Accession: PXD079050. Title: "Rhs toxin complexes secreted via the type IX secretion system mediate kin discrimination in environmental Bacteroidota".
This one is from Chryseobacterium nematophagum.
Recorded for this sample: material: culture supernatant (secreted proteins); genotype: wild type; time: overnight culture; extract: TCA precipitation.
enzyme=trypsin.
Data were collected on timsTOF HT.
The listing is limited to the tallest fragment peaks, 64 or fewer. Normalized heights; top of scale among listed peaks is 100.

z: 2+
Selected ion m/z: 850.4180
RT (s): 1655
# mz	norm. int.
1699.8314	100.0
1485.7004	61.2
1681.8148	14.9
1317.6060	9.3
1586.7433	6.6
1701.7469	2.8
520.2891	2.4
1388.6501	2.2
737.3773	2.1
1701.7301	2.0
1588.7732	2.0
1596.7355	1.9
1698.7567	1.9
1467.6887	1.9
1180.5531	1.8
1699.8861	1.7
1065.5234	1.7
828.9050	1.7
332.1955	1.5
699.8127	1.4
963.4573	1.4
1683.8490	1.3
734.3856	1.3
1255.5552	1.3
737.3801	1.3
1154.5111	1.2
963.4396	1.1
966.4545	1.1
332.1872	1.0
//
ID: ITPAHDVNDYEIGQK
ID confidence: 0.99
PTMs: none; Formula: C74H114N20O26; Bonds covered: 10 of 14; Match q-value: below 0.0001; Residues the ladder does not order: N8-D9, Y10-E11, G13-K15
Peak labels: 332.1955 = y3; 520.2891 = b5; 734.3856 = b7; 737.3801 = y6; 963.4573 = b9; 966.4545 = y8; 1065.5234 = y9; 1180.5531 = y10; 1255.5552 = b11; 1317.6060 = y11; 1388.6501 = y12; 1467.6887 = y13-H2O; 1485.7004 = y13; 1586.7433 = y14; 1699.8314 = p